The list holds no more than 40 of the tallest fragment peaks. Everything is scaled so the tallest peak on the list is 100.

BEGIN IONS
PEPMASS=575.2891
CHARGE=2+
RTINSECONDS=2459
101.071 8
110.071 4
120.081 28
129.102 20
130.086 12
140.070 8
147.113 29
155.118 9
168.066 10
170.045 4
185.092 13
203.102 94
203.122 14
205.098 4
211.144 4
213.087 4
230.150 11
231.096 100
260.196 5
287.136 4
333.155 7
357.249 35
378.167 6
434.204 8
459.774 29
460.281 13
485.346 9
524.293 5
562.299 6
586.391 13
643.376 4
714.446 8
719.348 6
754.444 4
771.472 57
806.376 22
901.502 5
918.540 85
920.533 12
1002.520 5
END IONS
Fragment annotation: y1 = 147.113 | y7 = 719.348 | y8 = 806.376 | y1-H2O = 129.102 | y1-NH3 = 130.086 | a2 = 203.122 | imm H = 110.071
Candidate sequences:
  VMISGYHGTGK (0.90)
Monoisotopic mass: 1148.5648 Da
Intensity explained: 15%
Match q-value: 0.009
Stretches of unproven order: V1-I3, G5-G10
Looks chimeric with: TEFGQTKPLK, charge 2, m/z 574.82; its peaks: b2 = 231.096 | y2 = 260.196 | y3 = 357.249 | b3 = 378.167 | y4 = 485.346 | y5 = 586.391 | y6 = 714.446 | y7 = 771.472 | y8 = 918.540 | b9 = 1002.520

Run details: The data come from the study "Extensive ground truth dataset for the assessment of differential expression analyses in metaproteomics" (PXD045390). enzyme=trypsin. Spectra were recorded on Orbitrap Exploris 480 using HCD fragmentation.